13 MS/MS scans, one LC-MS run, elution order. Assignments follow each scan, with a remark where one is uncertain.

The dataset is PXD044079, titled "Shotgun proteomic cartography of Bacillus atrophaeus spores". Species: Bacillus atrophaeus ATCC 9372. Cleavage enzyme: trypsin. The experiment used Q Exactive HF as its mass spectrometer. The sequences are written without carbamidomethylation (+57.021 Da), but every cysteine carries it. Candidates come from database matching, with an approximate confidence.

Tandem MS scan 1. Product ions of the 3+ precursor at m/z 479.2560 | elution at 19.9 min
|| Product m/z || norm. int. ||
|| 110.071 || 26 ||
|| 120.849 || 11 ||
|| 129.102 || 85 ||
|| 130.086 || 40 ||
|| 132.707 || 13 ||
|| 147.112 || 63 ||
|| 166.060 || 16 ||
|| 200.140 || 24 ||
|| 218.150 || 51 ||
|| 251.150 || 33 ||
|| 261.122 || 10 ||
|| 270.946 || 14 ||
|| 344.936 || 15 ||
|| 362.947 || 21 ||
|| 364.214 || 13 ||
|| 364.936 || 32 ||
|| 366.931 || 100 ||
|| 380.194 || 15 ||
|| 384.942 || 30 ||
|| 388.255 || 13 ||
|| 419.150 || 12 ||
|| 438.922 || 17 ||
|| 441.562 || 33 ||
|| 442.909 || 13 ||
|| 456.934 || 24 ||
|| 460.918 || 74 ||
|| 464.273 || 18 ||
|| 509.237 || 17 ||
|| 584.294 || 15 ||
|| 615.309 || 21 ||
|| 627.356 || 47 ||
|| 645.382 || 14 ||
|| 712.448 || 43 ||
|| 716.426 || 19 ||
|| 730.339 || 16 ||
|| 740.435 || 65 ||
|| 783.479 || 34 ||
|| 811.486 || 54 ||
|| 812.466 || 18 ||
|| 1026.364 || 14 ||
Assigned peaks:
mz,ion
147.112,y(1) +K
388.255,y(3) +LQ
645.382,y(5) +EK
716.426,y(6) +A
464.273,y(8)(2+) +PN
441.562,y(11)(3+) +HEE
251.150,b(2) +IH
380.194,b(3) +E
509.237,b(4) +E
129.102,y(1)-18
130.086,y(1)-17
812.466,y(7)-18
584.294,y(10)-18(2+)
110.071,immonium H
Candidates, best first: {"IHEEPNAEKLQK": "near certain"}
Theoretical neutral mass: 1434.7467 Da
Precursor error: -0.4 ppm
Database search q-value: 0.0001
Source protein: Ribonuclease R (rnr, A0ABM5M0Y5)
Precursor neutral mass: 1434.746 Da

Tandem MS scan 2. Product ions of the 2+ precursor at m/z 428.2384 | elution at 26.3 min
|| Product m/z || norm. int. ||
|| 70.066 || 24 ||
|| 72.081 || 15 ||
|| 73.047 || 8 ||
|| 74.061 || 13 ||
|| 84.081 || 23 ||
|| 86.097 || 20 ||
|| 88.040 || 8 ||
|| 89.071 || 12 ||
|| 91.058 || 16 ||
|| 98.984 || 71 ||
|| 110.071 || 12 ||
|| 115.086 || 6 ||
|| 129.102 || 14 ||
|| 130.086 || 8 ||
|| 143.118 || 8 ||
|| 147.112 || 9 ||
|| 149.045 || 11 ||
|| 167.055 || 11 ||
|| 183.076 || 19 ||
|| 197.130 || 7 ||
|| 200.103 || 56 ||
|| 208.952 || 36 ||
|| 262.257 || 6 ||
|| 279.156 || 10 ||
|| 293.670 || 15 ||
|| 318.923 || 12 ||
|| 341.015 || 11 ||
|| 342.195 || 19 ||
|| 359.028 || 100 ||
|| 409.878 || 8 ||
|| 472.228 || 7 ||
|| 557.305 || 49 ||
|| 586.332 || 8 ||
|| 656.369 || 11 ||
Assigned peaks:
mz,ion
557.305,y(5)
279.156,y(5)(2+)
656.369,y(6) +V
200.103,b(2) +AQ
183.076,b(2)-17
70.066,immonium P
72.081,immonium V
Candidates, best first: {"AQVPVGER": "very likely"}
Theoretical neutral mass: 854.4610 Da
Precursor error: +1.4 ppm
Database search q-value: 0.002
Source protein: RNA methyltransferase (BATR1942_00900, A0ABM5LTN3)
Precursor neutral mass: 854.462 Da

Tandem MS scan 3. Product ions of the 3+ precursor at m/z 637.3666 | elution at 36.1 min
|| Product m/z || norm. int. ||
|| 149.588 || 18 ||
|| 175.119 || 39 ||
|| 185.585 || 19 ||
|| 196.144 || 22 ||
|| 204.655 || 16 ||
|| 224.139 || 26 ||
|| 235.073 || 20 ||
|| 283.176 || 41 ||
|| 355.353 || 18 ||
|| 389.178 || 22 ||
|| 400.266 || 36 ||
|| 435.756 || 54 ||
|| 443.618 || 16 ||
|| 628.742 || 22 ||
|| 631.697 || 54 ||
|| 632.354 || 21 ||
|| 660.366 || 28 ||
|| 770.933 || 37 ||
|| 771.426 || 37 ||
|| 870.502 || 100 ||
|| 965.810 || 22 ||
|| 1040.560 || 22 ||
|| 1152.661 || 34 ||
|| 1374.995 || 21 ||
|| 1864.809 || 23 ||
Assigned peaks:
mz,ion
175.119,y(1) +R
660.366,y(5)
870.502,y(7) +PI
435.756,y(7)(2+)
1152.661,y(10) +PGK
770.933,y(13)(2+) +PYQ
632.354,y(11)-17(2+)
224.139,b(2)-18
631.697,p-17(3+)
283.176,internal PGK
Candidates, best first: {"QLKPYQPGKPIEEVKR": "very likely"}
Theoretical neutral mass: 1909.0785 Da
Precursor error: -0.3 ppm
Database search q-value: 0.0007
Source protein: Histidinol-phosphate aminotransferase (hisC, A0ABM5LY17)
Precursor neutral mass: 1909.078 Da

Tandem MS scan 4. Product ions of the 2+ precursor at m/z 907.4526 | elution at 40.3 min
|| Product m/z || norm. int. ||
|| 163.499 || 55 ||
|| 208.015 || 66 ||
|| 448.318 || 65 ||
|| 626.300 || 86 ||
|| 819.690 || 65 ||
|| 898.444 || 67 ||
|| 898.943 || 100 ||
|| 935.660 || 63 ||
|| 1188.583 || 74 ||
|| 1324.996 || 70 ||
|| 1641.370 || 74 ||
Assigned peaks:
mz,ion
626.300,y(5)
1188.583,b(11)
898.444,p-18(2+)
898.943,p-17(2+)
Candidates, best first: {"IAGRDTLAFQDHEGQR": "toss-up"}
Precursor neutral mass: 1812.891 Da

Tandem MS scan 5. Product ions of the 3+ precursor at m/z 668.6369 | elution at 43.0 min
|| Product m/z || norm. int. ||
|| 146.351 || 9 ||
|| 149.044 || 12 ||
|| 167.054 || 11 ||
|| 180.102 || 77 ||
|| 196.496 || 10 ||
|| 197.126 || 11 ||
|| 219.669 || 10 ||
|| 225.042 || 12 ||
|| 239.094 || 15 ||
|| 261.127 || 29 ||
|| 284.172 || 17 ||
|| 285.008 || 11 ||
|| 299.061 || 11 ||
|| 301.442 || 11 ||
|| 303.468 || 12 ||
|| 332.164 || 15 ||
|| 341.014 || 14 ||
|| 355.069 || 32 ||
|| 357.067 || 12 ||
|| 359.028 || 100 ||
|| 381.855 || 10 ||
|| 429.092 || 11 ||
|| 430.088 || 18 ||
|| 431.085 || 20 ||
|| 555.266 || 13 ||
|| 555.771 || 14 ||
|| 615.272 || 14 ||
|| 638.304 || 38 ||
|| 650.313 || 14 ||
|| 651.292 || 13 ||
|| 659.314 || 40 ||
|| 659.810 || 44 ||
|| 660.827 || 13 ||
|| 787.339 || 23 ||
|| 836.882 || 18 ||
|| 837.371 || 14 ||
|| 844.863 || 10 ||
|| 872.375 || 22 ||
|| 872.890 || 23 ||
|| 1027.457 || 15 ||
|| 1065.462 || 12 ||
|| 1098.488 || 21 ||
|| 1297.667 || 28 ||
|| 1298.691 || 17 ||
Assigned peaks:
mz,ion
284.172,y(2) +HK
1027.457,y(8)
1098.488,y(9) +A
615.272,y(10)(2+) +M
787.339,y(13)(2+) +SEQ
261.127,b(2) +LM[Oxidation]
332.164,b(3) +A
Candidates, best first: {"LM[Oxidation]AVSEQMAENHYAEHK": "very likely"}
Theoretical neutral mass: 2002.8877 Da
Precursor error: +0.6 ppm
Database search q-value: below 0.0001
Source protein: Nucleoside diphosphate kinase (ndk, A0ABM5LXW5)
Precursor neutral mass: 2002.889 Da

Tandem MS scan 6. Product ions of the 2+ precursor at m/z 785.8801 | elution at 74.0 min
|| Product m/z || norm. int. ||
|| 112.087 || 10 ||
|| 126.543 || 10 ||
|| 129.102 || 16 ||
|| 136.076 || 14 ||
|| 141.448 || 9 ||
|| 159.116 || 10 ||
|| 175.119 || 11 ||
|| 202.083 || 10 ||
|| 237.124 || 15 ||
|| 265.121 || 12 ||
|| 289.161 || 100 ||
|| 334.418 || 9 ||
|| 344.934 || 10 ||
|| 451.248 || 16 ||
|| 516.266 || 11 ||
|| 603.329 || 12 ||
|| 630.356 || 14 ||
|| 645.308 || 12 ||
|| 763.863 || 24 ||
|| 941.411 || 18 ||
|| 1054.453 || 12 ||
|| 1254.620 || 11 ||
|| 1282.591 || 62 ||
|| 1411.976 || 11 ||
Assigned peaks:
mz,ion
175.119,y(1) +R
289.161,y(3) +GG
630.356,y(6) +LID
451.248,y(8)(2+) +RD
265.121,b(2) +TY
941.411,b(7)
1282.591,b(10) +LID
645.308,y(11)-17(2+)
237.124,a(2)
112.087,immonium R-17
136.076,immonium Y
Candidates, best first: {"TYFEERDLIDGGR": "very likely"}
Theoretical neutral mass: 1569.7423 Da
Precursor error: +2.1 ppm
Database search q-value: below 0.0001
Source protein: Hydrolase (BATR1942_03200, A0ABM5LUK3)
Precursor neutral mass: 1569.746 Da

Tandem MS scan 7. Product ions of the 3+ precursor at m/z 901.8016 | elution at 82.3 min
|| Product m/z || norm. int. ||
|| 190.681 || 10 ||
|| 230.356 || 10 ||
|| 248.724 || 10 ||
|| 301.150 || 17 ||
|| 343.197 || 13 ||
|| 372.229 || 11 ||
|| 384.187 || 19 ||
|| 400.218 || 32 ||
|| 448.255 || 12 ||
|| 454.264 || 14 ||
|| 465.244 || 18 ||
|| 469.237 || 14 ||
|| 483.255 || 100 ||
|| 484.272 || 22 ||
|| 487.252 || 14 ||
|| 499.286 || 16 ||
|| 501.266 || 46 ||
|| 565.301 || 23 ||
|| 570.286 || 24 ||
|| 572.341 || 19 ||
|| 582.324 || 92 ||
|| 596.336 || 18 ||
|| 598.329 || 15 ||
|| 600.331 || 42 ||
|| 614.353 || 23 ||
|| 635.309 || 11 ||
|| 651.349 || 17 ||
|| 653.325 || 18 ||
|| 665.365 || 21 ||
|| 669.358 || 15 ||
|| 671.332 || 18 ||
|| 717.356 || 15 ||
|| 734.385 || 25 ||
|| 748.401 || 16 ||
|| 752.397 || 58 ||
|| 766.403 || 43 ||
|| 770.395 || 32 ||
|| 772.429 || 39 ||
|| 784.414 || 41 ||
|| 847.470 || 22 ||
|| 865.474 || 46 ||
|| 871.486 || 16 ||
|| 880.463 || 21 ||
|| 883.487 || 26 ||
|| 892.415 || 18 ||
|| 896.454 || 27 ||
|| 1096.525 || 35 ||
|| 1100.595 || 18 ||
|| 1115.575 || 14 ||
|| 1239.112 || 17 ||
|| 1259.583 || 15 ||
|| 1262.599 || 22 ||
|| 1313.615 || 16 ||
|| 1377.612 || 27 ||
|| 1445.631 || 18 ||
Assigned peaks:
mz,ion
772.429,y(7)
871.486,y(8) +V
1115.575,y(10) +DE
1262.599,y(11) +M[Oxidation]
1377.612,y(12) +D
343.197,b(6)(2+)
1100.595,b(10)
598.329,b(11)-18(2+)
880.463,p-64(3+)
Candidates, best first: {"KVLTNEEASKLIDM[Oxidation]DEVGQEAVLR": "very likely"}
Theoretical neutral mass: 2702.3797 Da
Precursor error: +1.2 ppm
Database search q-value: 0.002
Source protein: ATP-dependent protease ATPase subunit HslU (hslU, A0ABM5LW89)
Precursor neutral mass: 2702.383 Da

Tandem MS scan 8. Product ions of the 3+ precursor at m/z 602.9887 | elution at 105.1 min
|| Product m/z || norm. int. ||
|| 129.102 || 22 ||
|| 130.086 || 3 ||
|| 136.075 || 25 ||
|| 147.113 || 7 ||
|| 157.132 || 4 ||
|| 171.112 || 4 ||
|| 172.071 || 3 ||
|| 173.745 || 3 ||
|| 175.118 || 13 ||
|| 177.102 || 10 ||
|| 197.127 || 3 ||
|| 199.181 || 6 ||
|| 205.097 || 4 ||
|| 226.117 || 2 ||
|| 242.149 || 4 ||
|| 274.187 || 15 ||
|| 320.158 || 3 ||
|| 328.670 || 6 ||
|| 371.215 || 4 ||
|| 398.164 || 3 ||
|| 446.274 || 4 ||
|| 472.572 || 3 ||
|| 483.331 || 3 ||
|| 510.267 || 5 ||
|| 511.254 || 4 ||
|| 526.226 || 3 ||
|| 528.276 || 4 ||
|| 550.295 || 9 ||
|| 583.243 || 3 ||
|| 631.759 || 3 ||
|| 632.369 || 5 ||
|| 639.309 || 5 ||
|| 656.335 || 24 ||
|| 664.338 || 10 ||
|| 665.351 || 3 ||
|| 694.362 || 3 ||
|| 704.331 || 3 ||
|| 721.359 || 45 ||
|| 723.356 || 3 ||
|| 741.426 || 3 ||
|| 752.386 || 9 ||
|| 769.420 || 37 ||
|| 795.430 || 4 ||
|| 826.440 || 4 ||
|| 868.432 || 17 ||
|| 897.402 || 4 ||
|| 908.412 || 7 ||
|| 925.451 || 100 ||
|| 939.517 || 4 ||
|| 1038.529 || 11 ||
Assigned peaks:
mz,ion
175.118,y(1) +R
274.187,y(2) +V
550.295,y(4) +FE
664.338,y(5) +N
721.359,y(6) +G
868.432,y(7) +F
925.451,y(8) +G
1038.529,y(9) +I
172.071,b(2) +NG
528.276,b(5) +DKI
656.335,b(6) +Q
328.670,b(6)(2+)
769.420,b(7) +L
939.517,b(9) +IG
704.331,y(6)-17
398.164,b(4)-17
510.267,b(5)-18
511.254,b(5)-17
639.309,b(6)-17
320.158,b(6)-17(2+)
752.386,b(7)-17
741.426,a(7)
171.112,internal IG
177.102,internal GF-28
205.097,internal GF
242.149,internal IQ
483.331,internal KIQL
Candidates, best first: {"NGDKIQLIGFGNFEVR": "near certain"}
Theoretical neutral mass: 1805.9424 Da
Precursor error: +1.0 ppm
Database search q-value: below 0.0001
Source protein: Non-specific DNA-binding protein HBsu signal recognition particle-like (SRP) component (BATR1942_09265, A0ABM5LYH2)
Precursor neutral mass: 1805.944 Da

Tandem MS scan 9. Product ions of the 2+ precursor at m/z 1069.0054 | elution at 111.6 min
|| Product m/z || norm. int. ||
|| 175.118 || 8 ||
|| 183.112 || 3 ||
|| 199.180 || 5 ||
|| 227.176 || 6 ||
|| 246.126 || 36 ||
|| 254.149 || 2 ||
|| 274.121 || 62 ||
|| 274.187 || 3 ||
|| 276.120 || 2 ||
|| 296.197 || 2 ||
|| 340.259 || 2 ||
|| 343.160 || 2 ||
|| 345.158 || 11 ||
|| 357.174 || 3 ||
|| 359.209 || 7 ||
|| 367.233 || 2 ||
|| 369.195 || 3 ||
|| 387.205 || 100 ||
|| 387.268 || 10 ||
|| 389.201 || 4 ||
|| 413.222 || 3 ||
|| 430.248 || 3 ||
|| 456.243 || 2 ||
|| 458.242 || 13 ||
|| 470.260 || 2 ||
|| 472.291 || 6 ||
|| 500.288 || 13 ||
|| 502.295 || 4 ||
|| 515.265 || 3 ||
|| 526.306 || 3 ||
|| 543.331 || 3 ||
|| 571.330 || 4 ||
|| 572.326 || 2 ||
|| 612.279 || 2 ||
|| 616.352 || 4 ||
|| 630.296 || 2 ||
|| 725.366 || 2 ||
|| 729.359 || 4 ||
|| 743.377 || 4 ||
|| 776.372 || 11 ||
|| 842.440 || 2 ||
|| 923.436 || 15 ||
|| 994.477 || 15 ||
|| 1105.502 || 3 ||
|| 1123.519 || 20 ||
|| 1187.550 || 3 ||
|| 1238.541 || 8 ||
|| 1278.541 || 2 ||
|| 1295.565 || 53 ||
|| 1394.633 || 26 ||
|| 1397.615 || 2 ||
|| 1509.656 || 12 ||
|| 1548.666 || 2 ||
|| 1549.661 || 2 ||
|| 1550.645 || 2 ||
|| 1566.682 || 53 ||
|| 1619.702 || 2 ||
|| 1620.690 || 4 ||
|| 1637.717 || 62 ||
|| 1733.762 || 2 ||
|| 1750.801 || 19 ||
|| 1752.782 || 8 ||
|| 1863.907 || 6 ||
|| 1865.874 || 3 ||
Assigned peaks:
mz,ion
175.118,y(1) +R
274.187,y(2) +V
387.268,y(3) +I
502.295,y(4) +D
776.372,y(6) +CN
923.436,y(7) +F
994.477,y(8) +A
1123.519,y(9) +E
1238.541,y(10) +D
1295.565,y(11) +G
1394.633,y(12) +V
1509.656,y(13) +D
1566.682,y(14) +G
1637.717,y(15) +A
1750.801,y(16) +I
1863.907,y(17) +L
274.121,b(2) +CL
387.205,b(3) +L
500.288,b(4) +I
571.330,b(5) +A
743.377,b(7) +GD
842.440,b(8) +V
1105.502,y(9)-18
1278.541,y(11)-17
1548.666,y(14)-18
1549.661,y(14)-17
1619.702,y(15)-18
1620.690,y(15)-17
1733.762,y(16)-17
369.195,b(3)-18
725.366,b(7)-18
246.126,a(2)
359.209,a(3)
472.291,a(4)
543.331,a(5)
199.180,internal LL-28
227.176,internal LL
340.259,internal LLI
343.160,internal NDI
357.174,internal IAGD
Candidates, best first: {"CLLIAGDVGDEAFCNDIVR": "near certain"}
Theoretical neutral mass: 2135.9980 Da
Precursor error: -0.8 ppm
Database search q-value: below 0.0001
Source protein: Oxidoreductase (BATR1942_02850, A0ABM5LUI0)
Precursor neutral mass: 2135.996 Da

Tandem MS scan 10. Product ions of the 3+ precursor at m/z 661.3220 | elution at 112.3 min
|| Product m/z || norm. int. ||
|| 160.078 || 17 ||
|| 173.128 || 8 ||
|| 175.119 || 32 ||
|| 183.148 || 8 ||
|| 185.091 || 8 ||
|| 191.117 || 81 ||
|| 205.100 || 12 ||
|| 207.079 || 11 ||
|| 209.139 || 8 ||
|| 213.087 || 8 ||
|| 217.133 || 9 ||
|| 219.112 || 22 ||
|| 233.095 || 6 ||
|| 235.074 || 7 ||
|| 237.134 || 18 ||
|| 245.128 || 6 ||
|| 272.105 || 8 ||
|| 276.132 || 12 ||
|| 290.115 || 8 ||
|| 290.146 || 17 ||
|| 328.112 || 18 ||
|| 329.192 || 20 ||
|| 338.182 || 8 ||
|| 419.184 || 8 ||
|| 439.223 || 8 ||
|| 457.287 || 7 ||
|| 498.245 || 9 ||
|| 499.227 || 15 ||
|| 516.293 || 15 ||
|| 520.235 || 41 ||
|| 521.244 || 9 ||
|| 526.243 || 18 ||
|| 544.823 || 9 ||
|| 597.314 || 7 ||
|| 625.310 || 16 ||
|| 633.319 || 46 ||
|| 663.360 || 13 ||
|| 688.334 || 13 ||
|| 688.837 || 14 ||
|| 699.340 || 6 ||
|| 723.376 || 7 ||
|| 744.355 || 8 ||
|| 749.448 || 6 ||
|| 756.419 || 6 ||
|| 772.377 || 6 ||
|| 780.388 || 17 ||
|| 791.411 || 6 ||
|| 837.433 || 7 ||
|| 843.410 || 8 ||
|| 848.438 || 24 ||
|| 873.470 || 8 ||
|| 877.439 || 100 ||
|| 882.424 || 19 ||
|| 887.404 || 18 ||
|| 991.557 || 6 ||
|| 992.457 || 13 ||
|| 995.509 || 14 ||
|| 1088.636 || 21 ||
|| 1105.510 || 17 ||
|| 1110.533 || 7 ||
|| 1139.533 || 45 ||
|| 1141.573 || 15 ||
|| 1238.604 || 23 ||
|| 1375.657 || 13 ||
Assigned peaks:
mz,ion
175.119,y(1) +R
290.146,y(2) +D
419.184,y(3) +E
520.235,y(4) +T
633.319,y(5) +L
780.388,y(6) +F
877.439,y(7) +P
439.223,y(7)(2+)
992.457,y(8) +D
1139.533,y(9) +F
1238.604,y(10) +V
1375.657,y(11) +H
688.334,y(11)(2+)
882.424,y(15)(2+)
219.112,b(2) +AF
276.132,b(3) +G
744.355,b(7)
843.410,b(8) +V
1105.510,b(10) +FD
191.117,a(2)
185.091,internal DP-28
205.100,internal MT-28
209.139,internal VH-28
213.087,internal DP
217.133,internal PF-28
233.095,internal MT
237.134,internal VH
245.128,internal PF
272.105,internal GMT-18
290.115,internal GMT
338.182,internal TVH
499.227,internal HVFD
688.837,y(11)(2+) isotope
Candidates, best first: {"AFGMTVHVFDPFLTEDR": "near certain"}
Theoretical neutral mass: 1980.9404 Da
Precursor error: +1.9 ppm
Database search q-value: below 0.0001
Source protein: D-3-phosphoglycerate dehydrogenase (BATR1942_09415, A0ABM5LY76)
Precursor neutral mass: 1980.944 Da

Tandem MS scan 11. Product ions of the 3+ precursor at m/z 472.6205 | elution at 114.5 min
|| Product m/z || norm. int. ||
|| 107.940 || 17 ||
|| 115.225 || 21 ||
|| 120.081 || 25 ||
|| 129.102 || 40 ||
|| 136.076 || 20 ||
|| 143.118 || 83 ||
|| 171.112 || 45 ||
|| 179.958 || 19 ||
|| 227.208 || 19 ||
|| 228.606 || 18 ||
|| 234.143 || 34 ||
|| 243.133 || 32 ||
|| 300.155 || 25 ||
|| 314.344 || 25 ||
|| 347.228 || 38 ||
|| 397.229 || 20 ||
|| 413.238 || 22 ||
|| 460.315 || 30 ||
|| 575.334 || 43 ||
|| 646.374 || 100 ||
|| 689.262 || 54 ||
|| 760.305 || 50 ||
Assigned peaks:
mz,ion
646.374,y(5)
129.102,y(1)-18
120.081,b(2)-18(2+)
Candidates, best first: {"KQTTVIVELKEK": "toss-up"}
Precursor neutral mass: 1414.840 Da

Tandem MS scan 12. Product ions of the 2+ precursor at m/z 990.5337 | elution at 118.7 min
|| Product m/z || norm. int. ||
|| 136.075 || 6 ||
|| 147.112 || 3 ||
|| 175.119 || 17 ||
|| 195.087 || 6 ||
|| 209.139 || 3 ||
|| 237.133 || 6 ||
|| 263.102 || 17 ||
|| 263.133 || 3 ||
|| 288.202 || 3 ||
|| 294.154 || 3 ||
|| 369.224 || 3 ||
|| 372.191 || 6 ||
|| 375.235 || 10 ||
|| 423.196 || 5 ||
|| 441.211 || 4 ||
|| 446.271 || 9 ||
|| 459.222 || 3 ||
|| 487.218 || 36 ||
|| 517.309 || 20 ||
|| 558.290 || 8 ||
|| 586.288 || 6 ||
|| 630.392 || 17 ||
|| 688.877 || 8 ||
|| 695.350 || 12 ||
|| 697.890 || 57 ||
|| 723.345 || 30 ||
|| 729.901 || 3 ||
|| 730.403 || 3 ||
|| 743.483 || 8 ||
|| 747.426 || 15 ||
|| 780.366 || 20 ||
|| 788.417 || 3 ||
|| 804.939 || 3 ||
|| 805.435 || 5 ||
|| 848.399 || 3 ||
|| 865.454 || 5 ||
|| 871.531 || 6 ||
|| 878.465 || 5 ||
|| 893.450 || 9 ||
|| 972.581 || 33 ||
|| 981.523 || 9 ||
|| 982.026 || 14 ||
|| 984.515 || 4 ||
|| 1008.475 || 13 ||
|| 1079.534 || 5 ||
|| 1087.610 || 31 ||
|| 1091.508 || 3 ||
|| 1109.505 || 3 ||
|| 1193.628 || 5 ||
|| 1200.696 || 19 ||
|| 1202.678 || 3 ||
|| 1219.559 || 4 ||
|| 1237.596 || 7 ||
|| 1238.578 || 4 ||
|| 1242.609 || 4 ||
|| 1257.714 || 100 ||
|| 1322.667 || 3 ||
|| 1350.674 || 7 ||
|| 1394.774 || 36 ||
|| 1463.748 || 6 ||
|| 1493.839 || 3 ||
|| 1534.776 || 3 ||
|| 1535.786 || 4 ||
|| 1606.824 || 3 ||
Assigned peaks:
mz,ion
175.119,y(1) +R
288.202,y(2) +I
375.235,y(3) +S
446.271,y(4) +A
517.309,y(5) +A
630.392,y(6) +I
743.483,y(7) +I
871.531,y(8) +Q
972.581,y(9) +T
1087.610,y(10) +D
1200.696,y(11) +L
1257.714,y(12) +G
1394.774,y(13) +H
697.890,y(13)(2+)
1493.839,y(14) +V
747.426,y(14)(2+)
804.939,y(15)(2+) +D
878.465,y(16)(2+) +F
372.191,b(3) +[Gln->pyro-Glu]-QIF
487.218,b(4) +D
586.288,b(5) +V
723.345,b(6) +H
780.366,b(7) +G
893.450,b(8) +L
1008.475,b(9) +D
1350.674,b(12) +TQI
1463.748,b(13) +I
1534.776,b(14) +A
1091.508,b(10)-18
459.222,a(4)
558.290,a(5)
695.350,a(6)
865.454,a(8)
1322.667,a(12)
981.523,p-18(2+)
982.026,p-17(2+)
195.087,internal HG
209.139,internal VH-28
237.133,internal VH
263.102,internal FD
294.154,internal VHG
423.196,internal HGLD
805.435,y(15)(2+) isotope
1535.786,b(14) isotope
Candidates, best first: {"[Gln->pyro-Glu]-QIFDVHGLDTQIIAASIR": "near certain"}
Theoretical neutral mass: 1979.0476 Da
Precursor error: +2.6 ppm
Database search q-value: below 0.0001
Source protein: Probable transaldolase (tal, A0ABM5M2D4)
Precursor neutral mass: 1979.053 Da

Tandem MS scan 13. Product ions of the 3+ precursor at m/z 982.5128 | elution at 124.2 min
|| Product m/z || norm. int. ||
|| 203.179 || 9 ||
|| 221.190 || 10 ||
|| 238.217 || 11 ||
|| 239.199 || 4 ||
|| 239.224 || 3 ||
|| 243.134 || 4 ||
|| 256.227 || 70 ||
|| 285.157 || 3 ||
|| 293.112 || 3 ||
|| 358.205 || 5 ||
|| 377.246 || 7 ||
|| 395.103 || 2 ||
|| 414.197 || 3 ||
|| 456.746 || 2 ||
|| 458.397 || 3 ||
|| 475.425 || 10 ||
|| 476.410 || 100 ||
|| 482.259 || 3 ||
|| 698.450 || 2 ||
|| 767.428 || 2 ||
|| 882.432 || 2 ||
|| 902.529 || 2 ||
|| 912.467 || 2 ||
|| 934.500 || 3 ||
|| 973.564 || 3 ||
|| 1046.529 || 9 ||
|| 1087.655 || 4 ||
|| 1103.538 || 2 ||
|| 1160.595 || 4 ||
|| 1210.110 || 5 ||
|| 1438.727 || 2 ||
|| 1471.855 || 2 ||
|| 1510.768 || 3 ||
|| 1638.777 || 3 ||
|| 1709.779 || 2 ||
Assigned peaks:
mz,ion
934.500,y(8)
1438.727,y(12)
1638.777,y(14) +EA
1046.529,y(19)(2+)
1160.595,y(21)(2+) +DL
1210.110,y(22)(2+) +V
243.134,b(2) +LE
414.197,b(4) +NG
Candidates, best first: {"LENGIVDLPATLAEALDEFKSNEVMVK": "very likely"}
Theoretical neutral mass: 2944.5103 Da
Precursor error: +2.1 ppm
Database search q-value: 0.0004
Source protein: Glutamine synthetase (BATR1942_06540, A0ABM5LWZ5)
Precursor neutral mass: 2944.517 Da